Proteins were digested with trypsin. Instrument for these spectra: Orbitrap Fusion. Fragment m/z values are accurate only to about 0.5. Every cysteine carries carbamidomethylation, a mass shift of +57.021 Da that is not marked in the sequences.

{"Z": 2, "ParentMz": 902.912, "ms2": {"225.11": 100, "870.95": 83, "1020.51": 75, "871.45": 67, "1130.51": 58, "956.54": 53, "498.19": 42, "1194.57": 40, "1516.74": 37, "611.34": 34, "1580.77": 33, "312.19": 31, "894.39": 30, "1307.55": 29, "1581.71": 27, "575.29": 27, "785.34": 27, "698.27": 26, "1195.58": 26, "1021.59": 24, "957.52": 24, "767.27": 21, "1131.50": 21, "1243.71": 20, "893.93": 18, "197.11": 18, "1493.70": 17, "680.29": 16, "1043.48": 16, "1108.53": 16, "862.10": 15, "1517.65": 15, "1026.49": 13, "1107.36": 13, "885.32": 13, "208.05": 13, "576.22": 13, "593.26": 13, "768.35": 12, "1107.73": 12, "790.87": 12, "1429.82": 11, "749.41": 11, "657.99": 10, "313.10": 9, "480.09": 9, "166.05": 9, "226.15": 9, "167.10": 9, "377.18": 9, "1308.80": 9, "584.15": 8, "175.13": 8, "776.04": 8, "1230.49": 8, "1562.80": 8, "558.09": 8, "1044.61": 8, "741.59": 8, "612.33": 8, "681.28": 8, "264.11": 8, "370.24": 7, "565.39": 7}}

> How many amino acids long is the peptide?
A total of 18 residues.

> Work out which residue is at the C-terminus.
Arginine, i.e. R.

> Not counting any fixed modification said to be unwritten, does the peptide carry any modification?
Yes, the peptide is modified: oxidation on M13.

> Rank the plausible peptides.
SHSGELSSPGSGM(ox)PTTTR (98%)

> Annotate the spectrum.
  175.13 y1
  197.11 a2
  208.05 b2-NH3
  225.11 b2
  312.19 b3
  377.18 y3
  498.19 b5
  575.29 y5
  576.22 y5 isotope
  593.26 b6-H2O
  611.34 b6
  612.33 b6 isotope
  680.29 b7-H2O
  698.27 b7
  767.27 b8-H2O
  768.35 b8-H2O isotope
  785.34 b8
  790.87 y16++
  894.39 prec-H2O++
  1020.51 y10
  1021.59 y10 isotope
  1026.49 b11
  1194.57 y12
  1195.58 y12 isotope
  1230.49 b13
  1307.55 y13
  1493.70 y15
  1562.80 y16-H2O
  1580.77 y16
  1581.71 y16 isotope

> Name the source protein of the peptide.
Inactive TPR repeat-containing thioredoxin TTL3 (TTL3, Q9SIN1), residues 91 to 108; the same sequence is also encoded elsewhere (other genes: 2).